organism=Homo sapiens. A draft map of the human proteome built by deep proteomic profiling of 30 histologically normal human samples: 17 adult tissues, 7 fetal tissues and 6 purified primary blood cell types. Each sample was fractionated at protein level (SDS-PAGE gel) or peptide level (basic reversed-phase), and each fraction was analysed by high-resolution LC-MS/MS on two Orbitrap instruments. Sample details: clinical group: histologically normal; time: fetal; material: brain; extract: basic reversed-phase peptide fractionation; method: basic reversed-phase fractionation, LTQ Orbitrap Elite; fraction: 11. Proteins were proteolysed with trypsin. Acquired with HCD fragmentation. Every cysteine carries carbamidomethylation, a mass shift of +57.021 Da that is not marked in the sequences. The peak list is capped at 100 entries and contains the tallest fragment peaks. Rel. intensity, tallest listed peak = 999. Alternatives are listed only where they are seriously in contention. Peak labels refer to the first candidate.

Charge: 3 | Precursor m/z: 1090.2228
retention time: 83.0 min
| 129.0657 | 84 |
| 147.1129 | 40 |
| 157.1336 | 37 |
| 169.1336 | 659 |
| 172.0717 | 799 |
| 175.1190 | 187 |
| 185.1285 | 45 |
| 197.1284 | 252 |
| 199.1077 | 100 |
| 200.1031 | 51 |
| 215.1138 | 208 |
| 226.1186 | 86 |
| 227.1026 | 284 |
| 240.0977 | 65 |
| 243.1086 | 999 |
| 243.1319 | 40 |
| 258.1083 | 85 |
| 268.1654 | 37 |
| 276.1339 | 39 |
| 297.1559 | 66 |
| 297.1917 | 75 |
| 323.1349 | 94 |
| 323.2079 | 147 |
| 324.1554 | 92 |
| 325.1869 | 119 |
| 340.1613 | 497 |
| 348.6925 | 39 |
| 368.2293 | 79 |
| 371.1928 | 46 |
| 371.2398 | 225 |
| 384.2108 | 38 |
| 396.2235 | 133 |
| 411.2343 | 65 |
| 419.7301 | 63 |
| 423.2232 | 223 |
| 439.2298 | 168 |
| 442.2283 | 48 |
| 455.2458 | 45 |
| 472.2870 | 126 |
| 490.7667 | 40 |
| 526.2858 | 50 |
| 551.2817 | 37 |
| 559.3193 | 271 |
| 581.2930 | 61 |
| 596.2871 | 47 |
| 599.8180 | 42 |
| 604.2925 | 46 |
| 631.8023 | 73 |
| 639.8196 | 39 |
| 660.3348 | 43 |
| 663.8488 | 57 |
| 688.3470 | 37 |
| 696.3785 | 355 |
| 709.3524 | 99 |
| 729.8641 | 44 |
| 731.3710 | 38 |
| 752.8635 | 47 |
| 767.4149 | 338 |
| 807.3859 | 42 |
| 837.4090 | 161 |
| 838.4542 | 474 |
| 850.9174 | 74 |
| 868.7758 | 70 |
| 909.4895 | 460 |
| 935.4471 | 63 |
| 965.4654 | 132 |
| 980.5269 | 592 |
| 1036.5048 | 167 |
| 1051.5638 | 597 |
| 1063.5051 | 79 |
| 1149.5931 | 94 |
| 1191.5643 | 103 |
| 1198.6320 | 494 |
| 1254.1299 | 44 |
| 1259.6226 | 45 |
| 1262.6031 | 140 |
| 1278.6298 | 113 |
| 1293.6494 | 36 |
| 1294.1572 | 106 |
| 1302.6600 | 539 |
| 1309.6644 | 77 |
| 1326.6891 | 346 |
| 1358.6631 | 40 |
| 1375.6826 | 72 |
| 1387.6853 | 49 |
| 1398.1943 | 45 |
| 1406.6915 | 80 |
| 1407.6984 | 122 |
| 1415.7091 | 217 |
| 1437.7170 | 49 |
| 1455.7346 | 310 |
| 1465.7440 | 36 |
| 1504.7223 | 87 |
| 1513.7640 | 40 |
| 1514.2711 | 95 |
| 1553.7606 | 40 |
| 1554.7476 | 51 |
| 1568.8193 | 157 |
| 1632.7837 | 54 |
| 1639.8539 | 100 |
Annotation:
175.1190 → y1
371.2398 → y3
472.2870 → y4
559.3193 → y5
696.3785 → y6
348.6925 → y6 2+
767.4149 → y7
384.2108 → y7 2+
838.4542 → y8
419.7301 → y8 2+
909.4895 → y9
455.2458 → y9 2+
980.5269 → y10
490.7667 → y10 2+
1051.5638 → y11
526.2858 → y11 2+
1198.6320 → y12
599.8180 → y12 2+
1326.6891 → y13
663.8488 → y13 2+
1455.7346 → y14
1568.8193 → y15
1639.8539 → y16
1254.1299 → y23 2+
1302.6600 → y24 2+
1415.7091 → y26 2+
1513.7640 → y28 2+
172.0717 → b2
243.1086 → b3
340.1613 → b4
439.2298 → b5
850.9174 → b16 2+
1309.6644 → y13-NH3
1437.7170 → y14-H2O
1293.6494 → y24-H2O 2+
1294.1572 → y24-NH3 2+
1358.6631 → y25-NH3 2+
1406.6915 → y26-H2O 2+
1278.6298 → b25-NH3 2+
215.1138 → a3
411.2343 → a5
129.0657 → int. GA
157.1336 → int. AL-CO
169.1336 → int. PV-CO
185.1285 → int. AL
197.1284 → int. PV
199.1077 → int. TP
200.1031 → int. QA
226.1186 → int. GAP
227.1026 → int. PE
240.0977 → int. EQ-H2O
243.1319 → int. LE
258.1083 → int. EQ
268.1654 → int. APV
276.1339 → int. QF
323.2079 → int. PPK
324.1554 → int. PEP
325.1869 → int. GAPV
371.1928 → int. LEQ
423.2232 → int. PVPE
442.2283 → int. QALE
581.2930 → int. PPKEE
709.3524 → int. PPKEEQ
1514.2711 → y28 2+ iso1
Candidate peptides:
* [Carbamyl]-AGAPVPEPPKEEQQQALEQFAAAAAHSTPVR	99%
Mods: carbamylation on the N-terminus; Precursor error: +5.9 ppm; Share of listed intensity explained: 83%; Cleavages seen: 21 of 30; Source protein: Band 4.1-like protein 3 (EPB41L3, Q9Y2J2); Residues: 29-59; Order not shown by the fragments: A1-G2, P6-E7, P9-Q15, P29-V30